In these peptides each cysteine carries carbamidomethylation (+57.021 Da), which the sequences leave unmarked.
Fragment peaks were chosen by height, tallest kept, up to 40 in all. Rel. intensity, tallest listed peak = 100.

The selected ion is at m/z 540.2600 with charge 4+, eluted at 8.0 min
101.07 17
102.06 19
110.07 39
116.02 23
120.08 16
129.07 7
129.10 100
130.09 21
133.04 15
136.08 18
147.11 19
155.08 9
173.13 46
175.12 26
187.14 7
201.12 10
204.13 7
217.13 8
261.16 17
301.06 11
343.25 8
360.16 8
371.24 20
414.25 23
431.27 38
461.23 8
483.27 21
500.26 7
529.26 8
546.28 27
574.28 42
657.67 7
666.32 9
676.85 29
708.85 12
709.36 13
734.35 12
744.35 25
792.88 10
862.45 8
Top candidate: RVTGCPPFDEHKCLAEGGK, 0.99
Modifications: only the fixed ones
Molecular formula: C91H144N28O29S2
Calculated mass: 2157.0095 Da
Precursor mass error: +0.6 ppm
Source protein: von Willebrand factor (VWF, P04275)
Protein positions: 2689-2707
Species: Homo sapiens
Precursor neutral mass: 2157.011 Da
Order not shown by the fragments: R1-G4, P7-E10, C13-L14, A15-E16
Matched peaks: 102.06: Imm-E | 110.07: Imm-H | 120.08: Imm-F | 129.10: y1-H2O | 130.09: y1-NH3 | 133.04: Imm-C(cam) | 147.11: y1 | 204.13: y2 | 261.16: y3 | 360.16: int PFD | 414.25: b4 | 461.23: y5 | 500.26: y9++ | 546.28: a5 | 574.28: b5 | 734.35: y7 | 744.35: y13++ | 792.88: y14++ | 862.45: y8

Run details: The sample material stems from Homo sapiens. Sample conditions: material: peripheral blood mononuclear cells; treatment: inflammatory stimulation; extract: nuclear proteins; method: Q Exactive LC-MS/MS. The protease used was trypsin. Fragmentation = HCD.